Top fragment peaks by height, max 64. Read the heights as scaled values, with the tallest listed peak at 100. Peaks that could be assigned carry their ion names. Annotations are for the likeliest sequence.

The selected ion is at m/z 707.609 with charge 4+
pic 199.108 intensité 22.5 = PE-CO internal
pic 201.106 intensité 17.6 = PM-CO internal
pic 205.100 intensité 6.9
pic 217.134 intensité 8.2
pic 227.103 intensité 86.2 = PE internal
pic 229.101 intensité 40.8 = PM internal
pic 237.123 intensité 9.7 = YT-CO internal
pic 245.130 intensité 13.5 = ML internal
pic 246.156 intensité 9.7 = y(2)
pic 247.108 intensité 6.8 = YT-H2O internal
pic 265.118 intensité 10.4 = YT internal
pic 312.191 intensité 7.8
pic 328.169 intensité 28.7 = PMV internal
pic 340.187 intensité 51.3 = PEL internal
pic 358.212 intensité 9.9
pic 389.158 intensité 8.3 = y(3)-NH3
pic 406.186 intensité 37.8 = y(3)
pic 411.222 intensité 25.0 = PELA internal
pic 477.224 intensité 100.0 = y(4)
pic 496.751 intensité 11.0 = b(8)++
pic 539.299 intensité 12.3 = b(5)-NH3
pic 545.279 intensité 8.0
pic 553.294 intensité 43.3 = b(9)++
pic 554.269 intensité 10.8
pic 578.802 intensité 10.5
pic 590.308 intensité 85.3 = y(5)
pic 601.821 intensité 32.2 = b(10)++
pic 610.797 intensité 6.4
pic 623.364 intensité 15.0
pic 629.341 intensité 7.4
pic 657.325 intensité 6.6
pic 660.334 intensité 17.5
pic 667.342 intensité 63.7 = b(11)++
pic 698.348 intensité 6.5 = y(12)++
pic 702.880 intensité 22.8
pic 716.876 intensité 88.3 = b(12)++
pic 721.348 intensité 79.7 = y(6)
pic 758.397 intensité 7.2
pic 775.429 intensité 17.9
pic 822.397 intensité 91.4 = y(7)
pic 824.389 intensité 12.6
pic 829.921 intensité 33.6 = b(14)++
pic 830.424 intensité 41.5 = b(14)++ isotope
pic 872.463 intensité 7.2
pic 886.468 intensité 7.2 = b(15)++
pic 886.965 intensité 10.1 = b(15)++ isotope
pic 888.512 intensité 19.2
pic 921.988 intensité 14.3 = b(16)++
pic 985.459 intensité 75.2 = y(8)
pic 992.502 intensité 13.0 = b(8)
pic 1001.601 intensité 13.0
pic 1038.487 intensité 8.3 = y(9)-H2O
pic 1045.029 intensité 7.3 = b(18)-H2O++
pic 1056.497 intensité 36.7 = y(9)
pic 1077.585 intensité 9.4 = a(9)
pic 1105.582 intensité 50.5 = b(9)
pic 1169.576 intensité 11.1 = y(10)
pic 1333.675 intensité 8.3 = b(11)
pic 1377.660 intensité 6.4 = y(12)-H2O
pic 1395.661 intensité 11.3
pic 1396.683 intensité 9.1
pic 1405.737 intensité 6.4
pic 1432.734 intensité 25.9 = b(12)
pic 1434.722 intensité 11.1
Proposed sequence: KGDRVC(+57.02)IYLPMVPELAYTMLAC(+57.02)AR
Confidence: very strong
Modified residues: carbamidomethylation on C6 and carbamidomethylation on C22; Chemical formula: C124H203N33O34S4; Matched intensity: 84%; Cleavages seen: 14 of 23; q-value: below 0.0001; From protein: Acetyl-coenzyme A synthetase (acsA, Q1D030); Observed mass: 2826.407 Da

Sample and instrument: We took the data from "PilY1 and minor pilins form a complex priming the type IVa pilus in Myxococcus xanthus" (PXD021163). Taxonomy: Myxococcus xanthus DK 1622. Recorded for this sample: strain: DK1622 derivative. Protease: trypsin. Instrument: Q Exactive.